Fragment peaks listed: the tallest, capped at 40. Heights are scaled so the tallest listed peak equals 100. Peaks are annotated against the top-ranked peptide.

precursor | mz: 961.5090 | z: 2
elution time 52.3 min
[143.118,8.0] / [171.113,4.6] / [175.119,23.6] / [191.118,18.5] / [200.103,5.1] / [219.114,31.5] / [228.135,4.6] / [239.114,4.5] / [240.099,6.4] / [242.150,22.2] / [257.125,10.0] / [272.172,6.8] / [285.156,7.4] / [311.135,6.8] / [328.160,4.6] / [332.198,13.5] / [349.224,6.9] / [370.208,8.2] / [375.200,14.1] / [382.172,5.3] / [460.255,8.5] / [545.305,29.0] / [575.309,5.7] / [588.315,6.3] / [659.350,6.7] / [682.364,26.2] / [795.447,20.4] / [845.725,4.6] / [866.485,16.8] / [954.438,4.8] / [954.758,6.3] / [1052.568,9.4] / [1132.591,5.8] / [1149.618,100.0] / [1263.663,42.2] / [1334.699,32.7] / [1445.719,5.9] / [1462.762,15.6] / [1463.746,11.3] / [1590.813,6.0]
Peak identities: GI-CO internal (143.118), GI internal (171.113), y1 (175.119), a2 (191.118), QA internal (200.103), b2 (219.114), LQ internal (242.150), QQ internal (257.125), QQA internal (328.160), b3 (332.198), LQQ internal (370.208), y3 (375.200), b4 (460.255), y5 (545.305), y10 2+ (575.309), b5 (588.315), b6 (659.350), y6 (682.364), y7 (795.447), y8 (866.485), y9 (1052.568), y10-NH3 (1132.591), y10 (1149.618), y11 (1263.663), y12 (1334.699), y13-NH3 (1445.719), y13 (1462.762), y14 (1590.813)
Sequence: AFLQQANPWALHGIAER
Reliability: 0.99
Modifications: none
Chemical formula: C88H132N26O23
Monoisotopic mass: 1920.9959 Da
Intensity explained: 87%
Bonds covered: 13 of 16
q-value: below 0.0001
Protein match: Cobaltochelatase subunit CobN (cobN, A0ABY6I545)
Location: 1159-1175
Measured neutral mass: 1921.003 Da

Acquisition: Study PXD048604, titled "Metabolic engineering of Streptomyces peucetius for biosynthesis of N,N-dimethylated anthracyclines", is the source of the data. Origin (species): Streptomyces peucetius subsp. caesius. For digestion, trypsin was used. Spectra were recorded on Q Exactive HF using HCD fragmentation.